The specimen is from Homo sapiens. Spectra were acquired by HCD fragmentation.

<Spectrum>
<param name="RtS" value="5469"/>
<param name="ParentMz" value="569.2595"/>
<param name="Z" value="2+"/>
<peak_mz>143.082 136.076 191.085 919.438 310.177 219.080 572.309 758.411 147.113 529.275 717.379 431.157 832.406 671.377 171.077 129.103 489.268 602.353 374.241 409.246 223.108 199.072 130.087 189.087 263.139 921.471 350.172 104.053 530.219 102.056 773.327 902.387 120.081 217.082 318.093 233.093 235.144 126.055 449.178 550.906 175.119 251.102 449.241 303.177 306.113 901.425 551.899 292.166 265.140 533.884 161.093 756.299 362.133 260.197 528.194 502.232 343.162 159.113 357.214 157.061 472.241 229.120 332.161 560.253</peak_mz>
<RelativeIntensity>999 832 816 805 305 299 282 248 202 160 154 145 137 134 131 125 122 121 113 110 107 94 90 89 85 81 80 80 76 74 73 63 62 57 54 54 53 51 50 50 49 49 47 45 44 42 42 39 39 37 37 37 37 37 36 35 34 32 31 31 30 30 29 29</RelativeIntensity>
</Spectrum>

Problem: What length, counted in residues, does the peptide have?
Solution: The peptide is 10 residues long.

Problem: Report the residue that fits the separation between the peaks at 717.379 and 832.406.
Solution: Taking the difference yields 115.027, in agreement with aspartate (D), residue mass 115.027.

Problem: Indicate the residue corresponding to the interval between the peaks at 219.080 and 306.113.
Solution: A gap of 87.033 fits serine (S), residue mass 87.032.

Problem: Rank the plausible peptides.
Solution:
1) SMSDDLDNLK (confidence 0.99)

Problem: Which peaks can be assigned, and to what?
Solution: 147.113 is y1; 260.197 is y2; 374.241 is y3; 489.268 is y4; 602.353 is y5; 717.379 is y6; 832.406 is y7; 919.438 is y8; 219.080 is b2; 306.113 is b3; 129.103 is y1-H2O; 130.087 is y1-NH3; 357.214 is y3-NH3; 472.241 is y4-NH3; 901.425 is y8-H2O; 191.085 is a2; 560.253 is precursor-H2O(2+); 318.093 is internal SDD; 343.162 is internal LDN; 104.053 is imm M